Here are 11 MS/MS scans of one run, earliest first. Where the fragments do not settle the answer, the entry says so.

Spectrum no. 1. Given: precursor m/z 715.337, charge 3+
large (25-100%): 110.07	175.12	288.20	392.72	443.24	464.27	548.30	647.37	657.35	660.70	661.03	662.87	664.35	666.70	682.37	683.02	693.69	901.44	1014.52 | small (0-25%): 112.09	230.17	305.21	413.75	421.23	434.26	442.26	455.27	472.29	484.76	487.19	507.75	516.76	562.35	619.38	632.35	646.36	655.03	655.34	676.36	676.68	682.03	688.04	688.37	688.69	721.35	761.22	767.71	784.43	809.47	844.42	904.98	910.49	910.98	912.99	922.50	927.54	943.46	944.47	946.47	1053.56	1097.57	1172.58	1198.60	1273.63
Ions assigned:
y1+ +R 175.12
y2+ +I 288.20
b2+ +[TMTpro]-NE 548.30
b3+ +V 647.37
b4+ +H 784.43
b4++ 392.72
b5++ +T 443.24
b6++ +M[Oxidation] 516.76
y7-H3PO4+ 844.42
y8-H3PO4+ 901.44
y9-H3PO4+ 1014.52
b6-H2O++ 507.75
a3+ 619.38
immonium H 110.07
immonium R-NH3 112.09
intact tag 305.21
Peptide call: [TMTpro]-NEVHTM[Oxidation]LGQS[Phospho]TEEIR
Confidence in the match: 55%
Alternative assignments: [TMTpro]-NEVHTM[Oxidation]LGQST[Phospho]EEIR (confidence 45%)

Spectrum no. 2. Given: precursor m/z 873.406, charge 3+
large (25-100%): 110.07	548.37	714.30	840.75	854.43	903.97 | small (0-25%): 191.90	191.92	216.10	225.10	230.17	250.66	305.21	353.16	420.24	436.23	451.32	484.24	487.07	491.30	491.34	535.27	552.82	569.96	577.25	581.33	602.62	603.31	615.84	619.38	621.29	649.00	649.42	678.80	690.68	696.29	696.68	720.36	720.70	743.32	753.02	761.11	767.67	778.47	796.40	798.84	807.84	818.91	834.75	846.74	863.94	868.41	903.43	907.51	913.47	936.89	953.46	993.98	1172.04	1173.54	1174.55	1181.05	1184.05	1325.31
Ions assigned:
y6+ 577.25
y7+ +H 714.30
b1+ +[TMTpro]-D 420.24
b2+ +D 535.27
b4++ +K[TMTpro]H 552.82
b5++ +G 581.33
b10++ 903.43
y7-H2O+ 696.29
b6-H3PO4++ 615.84
b9-H3PO4++ 818.91
b10-H3PO4++ 854.43
b11-H3PO4++ 903.97
prec-H3PO4+++ 840.75
int SGA 216.10
int HSGA 353.16
immonium H 110.07
intact tag 305.21
Peptide call: [TMTpro]-DDK[TMTpro]HGS[Phospho]YENAVHSGALDD
Confidence in the match: 99%

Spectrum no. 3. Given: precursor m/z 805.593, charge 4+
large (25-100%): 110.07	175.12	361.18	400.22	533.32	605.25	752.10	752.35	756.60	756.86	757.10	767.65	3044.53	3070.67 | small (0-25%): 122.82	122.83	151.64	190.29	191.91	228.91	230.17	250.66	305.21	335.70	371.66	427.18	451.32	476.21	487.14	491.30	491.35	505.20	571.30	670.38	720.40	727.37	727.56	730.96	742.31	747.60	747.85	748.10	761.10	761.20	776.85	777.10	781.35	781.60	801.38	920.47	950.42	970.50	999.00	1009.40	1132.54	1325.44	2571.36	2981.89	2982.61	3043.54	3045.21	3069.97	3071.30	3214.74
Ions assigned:
y1+ +R 175.12
y3+ +GE 361.18
y4+ +D 476.21
y5+ +E 605.25
y6+ +H 742.31
y6++ 371.66
b2+ +[TMTpro]-LD 533.32
b3+ +H 670.38
b3++ 335.70
b4++ +E 400.22
b24+ 3045.21
y7-H2O++ 427.18
b16-H3PO4++ 999.00
immonium H 110.07
intact tag 305.21
Peptide call: [TMTpro]-LDHELS[Phospho]LDRESEAGTGSS[Phospho]EHEDGER
Confidence in the match: 25%
Alternative assignments: [TMTpro]-LDHELSLDRES[Phospho]EAGTGSS[Phospho]EHEDGER (confidence 20%); [TMTpro]-LDHELS[Phospho]LDRESEAGTGS[Phospho]SEHEDGER (confidence 15%); [TMTpro]-LDHELSLDRES[Phospho]EAGTGS[Phospho]SEHEDGER (confidence 10%)

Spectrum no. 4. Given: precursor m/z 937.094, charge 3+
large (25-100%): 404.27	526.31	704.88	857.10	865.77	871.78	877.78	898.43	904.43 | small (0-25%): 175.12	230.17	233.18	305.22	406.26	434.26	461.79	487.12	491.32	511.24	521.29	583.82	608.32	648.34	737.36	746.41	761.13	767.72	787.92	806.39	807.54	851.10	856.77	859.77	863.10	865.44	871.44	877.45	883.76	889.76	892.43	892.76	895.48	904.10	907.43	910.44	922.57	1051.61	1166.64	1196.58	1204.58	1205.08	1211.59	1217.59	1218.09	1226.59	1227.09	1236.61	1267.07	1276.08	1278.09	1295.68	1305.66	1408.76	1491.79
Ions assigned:
y1+ +R 175.12
y4+ +TK[TMTpro]V 807.54
y4++ 404.27
y5+ +D 922.57
y5++ 461.79
y6+ +E 1051.61
y6++ 526.31
y7+ +D 1166.64
y7++ 583.82
y8+ +E 1295.68
y8++ 648.34
y9+ +I 1408.76
y9++ 704.88
b1+ +[TMTpro]-E 434.26
b2+ +S 521.29
b3+ +S 608.32
b4+ +E 737.36
y10-H3PO4+ 1491.79
y10-H3PO4++ 746.41
b5-H3PO4+ 806.39
b6-H3PO4+ 907.43
a1+ 406.26
prec-H3PO4+++ 904.43
intact tag 305.22
Peptide call: [TMTpro]-ESSES[Phospho]TNTT[Phospho]IEDEDTK[TMTpro]VR
Confidence in the match: 80%
Alternative assignments: [TMTpro]-ESSEST[Phospho]NTT[Phospho]IEDEDTK[TMTpro]VR (confidence 15%)

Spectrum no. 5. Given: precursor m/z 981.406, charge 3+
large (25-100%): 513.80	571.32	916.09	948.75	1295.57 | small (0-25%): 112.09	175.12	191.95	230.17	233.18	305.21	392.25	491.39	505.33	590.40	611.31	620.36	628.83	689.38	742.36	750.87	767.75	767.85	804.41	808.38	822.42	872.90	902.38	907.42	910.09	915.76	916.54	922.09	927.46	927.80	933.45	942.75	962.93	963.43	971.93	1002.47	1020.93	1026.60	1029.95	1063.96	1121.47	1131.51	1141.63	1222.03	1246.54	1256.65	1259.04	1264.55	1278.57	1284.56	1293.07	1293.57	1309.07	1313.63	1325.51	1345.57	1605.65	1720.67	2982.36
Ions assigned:
y1+ +R 175.12
y5+ 1026.60
y5++ 513.80
y6+ +D 1141.63
y6++ 571.32
y7+ +D 1256.65
y7++ 628.83
y9++ +ED 750.87
y10++ +D 808.38
y11++ +E 872.90
b1+ +[TMTpro]-S 392.25
b2+ +L 505.33
b3+ +D 620.36
b5+ +S[Phospho]D 902.38
y2-NH3+ 590.40
y12-H3PO4++ 907.42
y13-H3PO4++ 971.93
b4-H3PO4+ 689.38
b5-H3PO4+ 804.41
b6-H3PO4+ 933.45
prec-H3PO4+++ 948.75
immonium R-NH3 112.09
intact tag 305.21
Peptide call: [TMTpro]-SLDS[Phospho]DES[Phospho]EDEDDDYQQK[TMTpro]R
Confidence in the match: 99%

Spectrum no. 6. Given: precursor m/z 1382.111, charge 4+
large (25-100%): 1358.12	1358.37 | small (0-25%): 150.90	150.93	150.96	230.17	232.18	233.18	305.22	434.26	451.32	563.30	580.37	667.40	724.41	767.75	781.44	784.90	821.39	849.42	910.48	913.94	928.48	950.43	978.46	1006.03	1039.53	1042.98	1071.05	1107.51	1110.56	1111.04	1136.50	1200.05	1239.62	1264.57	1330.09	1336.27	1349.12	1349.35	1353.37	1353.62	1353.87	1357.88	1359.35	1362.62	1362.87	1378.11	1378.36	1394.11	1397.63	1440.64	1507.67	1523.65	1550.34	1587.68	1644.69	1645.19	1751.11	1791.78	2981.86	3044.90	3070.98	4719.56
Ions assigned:
y1+ +K[TMTpro] 451.32
y2+ +E 580.37
y3+ +S 667.40
y4+ +G 724.41
y5+ +G 781.44
y6+ +E 910.48
y7+ +E 1039.53
y8+ +A 1110.56
b1+ +[TMTpro]-E 434.26
b2+ +E 563.30
b4+ +EE 821.39
b5+ +E 950.43
b7+ +GE 1136.50
b8++ +K[TMTpro] 784.90
b9++ +E 849.42
b10++ +E 913.94
b11++ +E 978.46
b12++ +E 1042.98
b13++ +E 1107.51
b15++ +GQ 1200.05
b16++ +E 1264.57
b22++ 1644.69
y14-H3PO4++ 1006.03
y15-NH3++ 1111.04
intact tag 305.22
b22++ isotope 1645.19
Peptide call: [TMTpro]-EEEEEGEK[TMTpro]EEEEEGQEEEEEEDEGVK[TMTpro]S[Phospho]DQAEEGGSEK[TMTpro]
Confidence in the match: 99%

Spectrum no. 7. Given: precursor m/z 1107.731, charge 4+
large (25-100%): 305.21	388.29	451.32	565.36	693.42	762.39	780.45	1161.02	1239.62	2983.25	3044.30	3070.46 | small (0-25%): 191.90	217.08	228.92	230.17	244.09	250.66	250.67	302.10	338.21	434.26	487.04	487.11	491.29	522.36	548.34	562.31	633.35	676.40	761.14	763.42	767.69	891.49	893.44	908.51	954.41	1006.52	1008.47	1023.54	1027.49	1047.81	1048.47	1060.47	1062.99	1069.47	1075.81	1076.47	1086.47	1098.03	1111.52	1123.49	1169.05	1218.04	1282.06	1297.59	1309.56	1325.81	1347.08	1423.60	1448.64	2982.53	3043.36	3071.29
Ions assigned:
y1+ +K[TMTpro] 451.32
y2+ +N 565.36
y3+ +Q 693.42
y4+ +S 780.45
y5+ +Q 908.51
y6+ +D 1023.54
y8+ +SE 1239.62
b1+ +[TMTpro]-E 434.26
b2+ +Q 562.31
b3+ +A 633.35
b4+ +E 762.39
b5+ +M 893.44
b6+ +D 1008.47
b7+ +D 1123.49
b9+ +AD 1309.56
b10+ +N 1423.60
b13++ +S[Phospho]EK[TMTpro] 1076.47
y2-NH3+ 548.34
y3-NH3+ 676.40
y5-NH3+ 891.49
b13-H3PO4++ 1027.49
b17-H3PO4++ 1282.06
int SE 217.08
int NE 244.09
int DDA 302.10
intact tag 305.21
Peptide call: [TMTpro]-EQAEMDDADNS[Phospho]EK[TMTpro]S[Phospho]VNEENGEVSEDQSQNK[TMTpro]
Confidence in the match: 98%

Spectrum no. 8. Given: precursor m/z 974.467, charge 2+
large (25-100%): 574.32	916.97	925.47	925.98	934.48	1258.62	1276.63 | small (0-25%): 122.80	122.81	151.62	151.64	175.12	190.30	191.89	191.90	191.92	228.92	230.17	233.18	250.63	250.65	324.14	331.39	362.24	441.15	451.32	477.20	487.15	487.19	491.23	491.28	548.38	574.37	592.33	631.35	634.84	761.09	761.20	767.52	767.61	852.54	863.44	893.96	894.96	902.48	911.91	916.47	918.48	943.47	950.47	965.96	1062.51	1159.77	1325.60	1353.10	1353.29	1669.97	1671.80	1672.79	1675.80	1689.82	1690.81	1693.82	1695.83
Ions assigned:
y1+ +R 175.12
y6+ 631.35
b1+ +[TMTpro]-G 362.24
b2+ +E 491.28
b3+ +T 592.33
y10-H3PO4+ 1062.51
y12-H3PO4+ 1258.62
b3-H2O+ 574.32
prec-H3PO4++ 925.47
prec-H3PO4++ isotope 925.98
Peptide call: [TMTpro]-GETPVNS[Phospho]TM[Oxidation]SIGQAR
Confidence in the match: 50%
Alternative assignments: [TMTpro]-GETPVNST[Phospho]M[Oxidation]SIGQAR (confidence 25%); [TMTpro]-GET[Phospho]PVNSTM[Oxidation]SIGQAR (confidence 25%)

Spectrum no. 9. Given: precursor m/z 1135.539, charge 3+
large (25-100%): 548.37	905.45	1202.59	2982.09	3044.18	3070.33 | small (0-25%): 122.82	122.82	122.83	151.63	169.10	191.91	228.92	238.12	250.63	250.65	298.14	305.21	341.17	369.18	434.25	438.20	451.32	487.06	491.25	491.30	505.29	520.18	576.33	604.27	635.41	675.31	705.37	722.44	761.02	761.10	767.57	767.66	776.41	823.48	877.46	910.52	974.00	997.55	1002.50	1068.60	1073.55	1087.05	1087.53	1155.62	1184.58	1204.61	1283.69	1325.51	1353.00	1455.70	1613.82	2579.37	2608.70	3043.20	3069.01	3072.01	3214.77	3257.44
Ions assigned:
y1+ +K[TMTpro] 451.32
y2+ +P 548.37
y3+ +S 635.41
y4+ +S 722.44
y5+ +T 823.48
y6+ +S 910.52
y7+ +S 997.55
y8+ +A 1068.60
y9+ +S 1155.62
y11+ +GA 1283.69
b1+ +[TMTpro]-E 434.25
b2+ +A 505.29
b3+ +A 576.33
b4+ +E 705.37
b5+ +A 776.41
b6+ +E 905.45
b7+ +P 1002.50
b8+ +A 1073.55
b9+ +E 1202.59
b9-H2O+ 1184.58
b12-H3PO4+ 1455.70
a6+ 877.46
int PA 169.10
int AEP 298.14
int AEPA 369.18
int PSS[Phospho]PA 520.18
intact tag 305.21
Peptide call: [TMTpro]-EAAEAEPAEPSS[Phospho]PAAEAEGASASSTSSPK[TMTpro]
Confidence in the match: 75%
Alternative assignments: [TMTpro]-EAAEAEPAEPS[Phospho]SPAAEAEGASASSTSSPK[TMTpro] (confidence 20%)

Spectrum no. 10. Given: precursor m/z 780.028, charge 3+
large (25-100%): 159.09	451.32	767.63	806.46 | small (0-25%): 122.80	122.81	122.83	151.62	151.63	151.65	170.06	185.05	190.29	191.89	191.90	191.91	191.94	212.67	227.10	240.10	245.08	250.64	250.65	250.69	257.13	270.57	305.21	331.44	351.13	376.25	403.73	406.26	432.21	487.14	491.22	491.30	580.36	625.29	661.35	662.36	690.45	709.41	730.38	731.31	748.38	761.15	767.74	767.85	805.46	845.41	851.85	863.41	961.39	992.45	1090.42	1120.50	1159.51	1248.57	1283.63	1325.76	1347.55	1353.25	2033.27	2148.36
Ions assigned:
y1+ +K[TMTpro] 451.32
y2+ +E 580.36
y3+ +E 709.41
y4+ +P 806.46
y4++ 403.73
b1+ +[TMTpro]-T 406.26
b6+ 961.39
b7+ +E 1090.42
b4-H3PO4+ 661.35
b5-H3PO4+ 748.38
b6-H3PO4+ 863.41
b7-H3PO4+ 992.45
b8-H3PO4+ 1120.50
b9-H3PO4+ 1248.57
int PE 227.10
int DE 245.08
int QQ 257.13
immonium W 159.09
intact tag 305.21
Peptide call: [TMTpro]-TAS[Phospho]DSDEQQWPEEK[TMTpro]
Confidence in the match: 75%
Alternative assignments: [TMTpro]-TASDS[Phospho]DEQQWPEEK[TMTpro] (confidence 20%)

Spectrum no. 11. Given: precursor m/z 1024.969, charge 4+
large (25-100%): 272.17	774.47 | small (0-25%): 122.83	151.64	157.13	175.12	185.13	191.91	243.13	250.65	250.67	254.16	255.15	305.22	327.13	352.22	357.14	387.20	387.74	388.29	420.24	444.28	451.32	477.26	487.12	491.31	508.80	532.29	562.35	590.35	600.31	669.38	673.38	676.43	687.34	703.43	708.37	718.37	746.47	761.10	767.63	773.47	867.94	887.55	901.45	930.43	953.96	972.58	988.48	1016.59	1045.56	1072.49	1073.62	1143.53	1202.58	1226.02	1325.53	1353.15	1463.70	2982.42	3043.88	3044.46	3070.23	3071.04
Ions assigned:
y1+ +R 175.12
y2+ +P 272.17
y3+ +D 387.20
y5+ +NV 600.31
y6+ +S 687.34
y8+ +NE 930.43
y12++ 867.94
y14++ +GD 953.96
y18++ 1226.02
y2-H2O+ 254.16
y2-NH3+ 255.15
y15-H3PO4++ 988.48
intact tag 305.22
Peptide call: [TMTpro]-NGILAIEGTGSDVDDDM[Oxidation]S[Phospho]GDEK[TMTpro]QDNESNVDPR
Confidence in the match: 75%
Alternative assignments: [TMTpro]-NGILAIEGTGS[Phospho]DVDDDM[Oxidation]SGDEK[TMTpro]QDNESNVDPR (confidence 10%)

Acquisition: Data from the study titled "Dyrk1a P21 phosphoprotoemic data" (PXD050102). Sample source (organism): Mus musculus. Whole brains snap-frozen, trypsin-digested, fractionated by solid-phase extraction; phosphopeptides enriched by site-specific antibody immunoaffinity (protein A beads); LC-MS/MS on Orbitrap Fusion. Sample conditions: material: whole brain; time: postnatal day 21; extract: phosphopeptide immunoaffinity enrichment. The peptides result from digestion with trypsin. Fragmentation by HCD; spectra measured on Orbitrap Fusion.